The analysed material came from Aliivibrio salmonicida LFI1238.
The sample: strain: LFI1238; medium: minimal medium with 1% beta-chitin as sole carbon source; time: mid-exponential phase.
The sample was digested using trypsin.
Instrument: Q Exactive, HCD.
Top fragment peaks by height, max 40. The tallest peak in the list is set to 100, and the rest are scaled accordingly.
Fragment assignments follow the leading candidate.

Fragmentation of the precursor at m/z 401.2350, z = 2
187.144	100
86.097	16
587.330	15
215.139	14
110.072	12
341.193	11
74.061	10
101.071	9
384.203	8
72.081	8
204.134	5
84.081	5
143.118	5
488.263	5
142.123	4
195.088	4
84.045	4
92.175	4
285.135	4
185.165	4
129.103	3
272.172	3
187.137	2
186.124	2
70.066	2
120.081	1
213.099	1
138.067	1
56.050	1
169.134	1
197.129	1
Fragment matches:
187.144	a2
86.097	imm(L/I)
587.330	y5
215.139	b2
110.072	imm(H)
341.193	y3
74.061	a1
384.203	internal VFH
72.081	imm(V)
204.134	y2
84.081	imm(K-NH3)
488.263	y4
195.088	internal HG
285.135	internal FH
129.103	y1-H2O
186.124	y2-H2O
120.081	imm(F)
197.129	b2-H2O
Likeliest peptide: TIVFHGK, probability 99%
Modified residues: none
Calculated monoisotopic mass: 800.4545 Da
Explained intensity: 85%
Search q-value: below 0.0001
Protein: Lipoprotein (VSAL_I0866, B6EHX2)
Location: 82-88
Protein's organism: Aliivibrio salmonicida
Observed mass: 800.455 Da
Order not fixed by the main ion series: T1-I2, G6-K7